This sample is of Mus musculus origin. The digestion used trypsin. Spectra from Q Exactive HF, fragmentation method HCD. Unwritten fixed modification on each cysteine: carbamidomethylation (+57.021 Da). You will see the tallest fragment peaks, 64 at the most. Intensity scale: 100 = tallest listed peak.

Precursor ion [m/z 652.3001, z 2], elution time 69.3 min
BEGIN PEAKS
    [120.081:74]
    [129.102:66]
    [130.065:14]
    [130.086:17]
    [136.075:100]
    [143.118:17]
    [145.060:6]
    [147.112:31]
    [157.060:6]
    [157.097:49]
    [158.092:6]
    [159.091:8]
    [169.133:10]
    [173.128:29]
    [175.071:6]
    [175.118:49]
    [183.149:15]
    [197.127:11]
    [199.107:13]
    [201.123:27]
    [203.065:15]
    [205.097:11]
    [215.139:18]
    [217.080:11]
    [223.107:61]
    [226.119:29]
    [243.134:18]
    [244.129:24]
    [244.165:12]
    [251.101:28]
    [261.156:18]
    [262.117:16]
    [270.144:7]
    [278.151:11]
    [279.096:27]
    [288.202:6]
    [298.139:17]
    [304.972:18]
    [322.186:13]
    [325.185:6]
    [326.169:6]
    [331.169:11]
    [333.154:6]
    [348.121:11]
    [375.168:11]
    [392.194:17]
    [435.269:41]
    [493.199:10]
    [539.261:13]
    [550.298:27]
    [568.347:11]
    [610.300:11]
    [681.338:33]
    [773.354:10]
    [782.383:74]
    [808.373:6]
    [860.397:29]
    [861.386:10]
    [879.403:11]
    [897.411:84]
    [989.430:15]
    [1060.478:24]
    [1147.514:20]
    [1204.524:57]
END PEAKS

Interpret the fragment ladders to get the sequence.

The precursor's neutral mass is 1302.586 Da, given m/z 652.3001 and charge 2+.

y series, read from the C-terminus, beginning at water plus a proton (19.018):
y1 175.118: +156.100 = R
y2 322.186: +147.068 = F
y3 435.269: +113.083 = L/I
y4 550.298: +115.029 = D
y5 681.338: +131.040 = M
y6 782.383: +101.045 = T
y7 897.411: +115.028 = D
y8 1060.478: +163.067 = Y
y9 1147.514: +87.036 = S
y10 1204.524: +57.010 = G
Last y ion to MH+: 99.07 = V

b ladder (N-terminus first), start = proton (1.007):
b(n) 157.097: +156.090 = maybe R, or G + V; order not shown
b(n) 244.129: +87.032 = S

The matched peptide is VGSYDTMDLFR, calculated mass 1302.591 Da. The ladders do not distinguish L from I.

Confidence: 99%
Peak labels:
120.081 → Imm-F
129.102 → a2
136.075 → Imm-Y
145.060 → internal-GS
157.097 → b2
158.092 → y1-NH3
175.118 → y1
217.080 → internal-DT
223.107 → internal-SY-CO
226.119 → b3-H2O
244.129 → b3
251.101 → internal-SY
279.096 → internal-YD
322.186 → y2
348.121 → internal-DTM
435.269 → y3
550.298 → y4
681.338 → y5
782.383 → y6
879.403 → y7-H2O
897.411 → y7
1060.478 → y8
1147.514 → y9
1204.524 → y10